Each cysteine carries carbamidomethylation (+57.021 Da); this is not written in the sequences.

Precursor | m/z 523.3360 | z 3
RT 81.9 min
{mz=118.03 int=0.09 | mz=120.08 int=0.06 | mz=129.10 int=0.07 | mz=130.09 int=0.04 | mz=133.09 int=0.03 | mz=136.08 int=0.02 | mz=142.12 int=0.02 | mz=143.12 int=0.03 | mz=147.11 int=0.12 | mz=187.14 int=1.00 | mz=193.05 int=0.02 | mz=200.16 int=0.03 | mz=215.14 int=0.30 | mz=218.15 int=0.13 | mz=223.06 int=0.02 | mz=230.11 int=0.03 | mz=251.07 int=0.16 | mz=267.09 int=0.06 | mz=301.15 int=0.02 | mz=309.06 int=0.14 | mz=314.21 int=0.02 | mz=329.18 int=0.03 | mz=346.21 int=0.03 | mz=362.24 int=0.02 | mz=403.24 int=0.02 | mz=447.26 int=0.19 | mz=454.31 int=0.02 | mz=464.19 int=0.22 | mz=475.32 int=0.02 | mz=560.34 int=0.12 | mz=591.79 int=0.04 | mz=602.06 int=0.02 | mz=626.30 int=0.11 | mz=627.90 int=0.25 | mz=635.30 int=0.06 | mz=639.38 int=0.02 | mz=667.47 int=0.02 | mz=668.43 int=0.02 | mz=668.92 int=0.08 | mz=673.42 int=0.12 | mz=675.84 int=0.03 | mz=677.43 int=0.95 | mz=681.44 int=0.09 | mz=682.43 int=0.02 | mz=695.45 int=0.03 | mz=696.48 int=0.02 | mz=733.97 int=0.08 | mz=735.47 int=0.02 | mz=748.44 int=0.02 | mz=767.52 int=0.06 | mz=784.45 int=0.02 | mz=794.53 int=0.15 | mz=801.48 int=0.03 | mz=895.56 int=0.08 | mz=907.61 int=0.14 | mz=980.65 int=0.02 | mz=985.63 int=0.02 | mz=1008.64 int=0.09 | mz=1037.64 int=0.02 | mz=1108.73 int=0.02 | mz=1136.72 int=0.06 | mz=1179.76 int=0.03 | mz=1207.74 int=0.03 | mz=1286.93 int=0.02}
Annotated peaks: 147.11 y1 +K, 218.15 y2 +A, 346.21 y3 +Q, 447.26 y4 +T, 560.34 y5 +I, 673.42 y6 +L, 801.48 y7 +Q, 627.90 y11^2, 677.43 y12^2 +V, 733.97 y13^2 +L, 215.14 b2 +TL, 314.21 b3 +V, 696.48 b6 +LRL, 895.56 b8 +AQ, 129.10 y1-H2O, 130.09 y1-NH3, 329.18 y3-NH3, 784.45 y7-NH3, 668.43 y12-H2O^2, 668.92 y12-NH3^2, 187.14 a2, 230.11 internal TQ, 301.15 internal TQA
Likeliest peptide: TLVLRLAQLITQAK [99%]
Mods: none; Explained intensity: 64%; Backbone bonds with an ion: 11 of 13; Protein match: Sphingomyelin phosphodiesterase 4 (SMPD4, Q9NXE4); Location: 591-604; Order taken from the database: L4-L6

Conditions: The sample was taken from Homo sapiens. Sample conditions: strain: U2OS; treatment: hydroxyurea; time: 2 h; extract: His10-SUMO-2 conjugate purification (denaturing). Digest: trypsin. Peptides were fragmented with HCD.